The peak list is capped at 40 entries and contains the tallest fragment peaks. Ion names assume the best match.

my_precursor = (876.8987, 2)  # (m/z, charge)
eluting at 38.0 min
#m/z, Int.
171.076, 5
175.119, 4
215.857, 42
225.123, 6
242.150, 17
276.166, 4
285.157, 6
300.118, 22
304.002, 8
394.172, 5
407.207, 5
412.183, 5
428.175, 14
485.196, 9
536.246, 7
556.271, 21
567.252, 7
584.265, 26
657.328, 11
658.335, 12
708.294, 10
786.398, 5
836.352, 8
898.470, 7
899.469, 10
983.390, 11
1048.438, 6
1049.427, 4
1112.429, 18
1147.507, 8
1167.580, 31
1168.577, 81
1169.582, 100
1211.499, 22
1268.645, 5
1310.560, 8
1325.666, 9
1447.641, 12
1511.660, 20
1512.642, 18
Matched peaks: 175.119: y1 +R, 276.166: y2 +T, 407.207: y3 +M, 536.246: y4 +E, 708.294: y6 +GD, 836.352: y7 +Q, 983.390: y8 +M[+15.9949], 1112.429: y9 +E, 1211.499: y10 +V, 1310.560: y11 +V, 1511.660: y14 +GGS, 242.150: b2 +IQ, 1048.438: y9-CH4SO, 1147.507: y10-CH4SO, 1447.641: y14-CH4SO, 225.123: b2-NH3
Best match: IQGGSVVEM[+15.9949]QGDEMTR
Match probability: 0.99
Elemental formula: C69H117N21O28S2 | Theoretical neutral mass: 1751.7818 Da | Share of listed intensity explained: 26% | Cleavages seen: 11 of 15 | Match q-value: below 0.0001 | Source protein: Isocitrate dehydrogenase [NADP] cytoplasmic (IDH1, Q9XSG3)

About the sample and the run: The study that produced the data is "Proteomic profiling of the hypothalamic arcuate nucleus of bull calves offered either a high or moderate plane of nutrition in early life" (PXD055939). The sample was taken from Bos taurus. Conditions of this sample: material: hypothalamic arcuate nucleus. Cleaved with trypsin. Spectra were acquired by HCD fragmentation; the instrument was Q Exactive HF.